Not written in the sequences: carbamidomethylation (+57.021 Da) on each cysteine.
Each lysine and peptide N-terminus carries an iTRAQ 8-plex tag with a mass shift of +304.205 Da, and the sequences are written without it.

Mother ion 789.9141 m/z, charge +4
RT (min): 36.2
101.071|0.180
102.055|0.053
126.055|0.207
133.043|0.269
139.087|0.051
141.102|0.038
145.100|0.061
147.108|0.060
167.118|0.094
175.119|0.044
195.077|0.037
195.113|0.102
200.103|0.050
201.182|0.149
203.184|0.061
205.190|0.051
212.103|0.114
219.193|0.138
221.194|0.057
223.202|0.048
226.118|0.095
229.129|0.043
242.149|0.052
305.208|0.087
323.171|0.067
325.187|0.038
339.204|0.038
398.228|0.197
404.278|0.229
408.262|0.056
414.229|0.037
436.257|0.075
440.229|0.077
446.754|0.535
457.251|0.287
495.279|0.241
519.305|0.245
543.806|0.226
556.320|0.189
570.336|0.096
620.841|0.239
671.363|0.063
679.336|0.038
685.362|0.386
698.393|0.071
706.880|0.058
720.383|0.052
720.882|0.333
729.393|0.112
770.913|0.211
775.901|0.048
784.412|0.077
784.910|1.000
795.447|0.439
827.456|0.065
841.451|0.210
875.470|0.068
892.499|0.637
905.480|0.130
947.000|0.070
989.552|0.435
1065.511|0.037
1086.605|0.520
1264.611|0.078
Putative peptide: VDCKEEAQIQTCPPPPQIPNAR
Estimated probability: 99%
Molecular formula: C121[13C]14H222N38[15N]2O42S2
Calculated mass: 3155.6317 Da
Mass error: -1.4 ppm
Explained intensity: 81%
Bonds covered: 18 of 21
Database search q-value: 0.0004
Protein match: Complement factor H (CFH, A0A452FF76)
Position in protein: 800-821
Organism: Capra hircus
Explained peaks: 784.910 -> b8(2+), 892.499 -> y8, 446.754 -> y8(2+), 1086.605 -> y10, 795.447 -> y7, 989.552 -> y9, 685.362 -> b6(2+), 720.882 -> b7(2+), 457.251 -> y4, 133.043 -> imm C(cam), 519.305 -> b2, 495.279 -> y9(2+), 620.841 -> b5(2+), 404.278 -> b1, 543.806 -> y10(2+), 841.451 -> b9(2+), 398.228 -> y7(2+), 556.320 -> b4(2+), 101.071 -> imm Q, 905.480 -> b10(2+), 212.103 -> int(PN), 195.113 -> int(PP), 570.336 -> y5, 226.118 -> int(PQ), 167.118 -> int(PP-CO), 440.229 -> y4-NH3, 436.257 -> int(PPQI), 698.393 -> y6, 947.000 -> b11-H2O(2+), 875.470 -> y8-NH3, 323.171 -> int(PPQ), 102.055 -> imm E, 242.149 -> int(QI), 200.103 -> int(AQ), 775.901 -> b8-H2O(2+), 175.119 -> y1, 229.129 -> y4(2+), 339.204 -> int(PQI), 679.336 -> b3, 325.187 -> int(IPN)

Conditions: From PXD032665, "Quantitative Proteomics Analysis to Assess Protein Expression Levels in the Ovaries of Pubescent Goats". Sample organism: Capra hircus. Conditions of this sample: strain: Anhui white goat; material: ovary; itraq mix: prepubertal and pubertal ovaries. Peptides were generated by digestion with trypsin. The mass spectrometer used for acquisition was Q Exactive HF.